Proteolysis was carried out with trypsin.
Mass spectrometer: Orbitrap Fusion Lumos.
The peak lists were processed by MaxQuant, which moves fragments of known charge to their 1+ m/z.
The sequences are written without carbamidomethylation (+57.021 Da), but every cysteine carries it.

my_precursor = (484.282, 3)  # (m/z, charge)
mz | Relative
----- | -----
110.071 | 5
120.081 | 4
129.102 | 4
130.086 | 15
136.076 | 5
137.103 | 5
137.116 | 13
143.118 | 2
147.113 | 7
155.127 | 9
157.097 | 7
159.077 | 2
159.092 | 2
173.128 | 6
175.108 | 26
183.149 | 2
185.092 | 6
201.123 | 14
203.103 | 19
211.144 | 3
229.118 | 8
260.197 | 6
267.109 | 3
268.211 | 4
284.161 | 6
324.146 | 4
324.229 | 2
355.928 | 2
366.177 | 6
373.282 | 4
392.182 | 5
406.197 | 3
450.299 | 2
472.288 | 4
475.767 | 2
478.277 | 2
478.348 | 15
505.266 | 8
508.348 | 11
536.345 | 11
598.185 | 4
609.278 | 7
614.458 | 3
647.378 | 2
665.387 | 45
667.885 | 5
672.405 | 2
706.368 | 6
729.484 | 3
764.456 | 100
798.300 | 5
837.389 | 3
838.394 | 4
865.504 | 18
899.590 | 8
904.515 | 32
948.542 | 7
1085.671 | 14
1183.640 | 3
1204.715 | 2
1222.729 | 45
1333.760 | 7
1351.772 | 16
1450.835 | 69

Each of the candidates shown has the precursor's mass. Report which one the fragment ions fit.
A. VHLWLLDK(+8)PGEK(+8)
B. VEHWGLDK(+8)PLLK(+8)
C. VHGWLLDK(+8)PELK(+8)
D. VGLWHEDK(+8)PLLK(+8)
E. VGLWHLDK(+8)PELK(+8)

B, VEHWGLDK(+8)PLLK(+8). Matching b and y ions: 2 for A, 15 for B, 4 for C, 9 for D and 5 for E.

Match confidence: fairly high, 90%
Annotation: precursor+ at 1450.835, y10+ at 1222.729, y11+ at 1351.772, y4+ at 478.348, y9+ at 1085.671, a2+ at 201.123, y1-H2O+ at 137.116, y1+ at 155.127, y8+ at 899.590, b2+ at 229.118, b5+ at 609.278, y11-H2O+ at 1333.760, b3+ at 366.177, immonium H at 110.071, y2+ at 268.211, b10+ at 1183.640, b7+ at 837.389, y5+ at 614.458, y6+ at 729.484, immonium W at 159.092, precursor-H2O+++ at 478.277, int PLL at 324.229, y10-H2O+ at 1204.715, y8++ at 450.299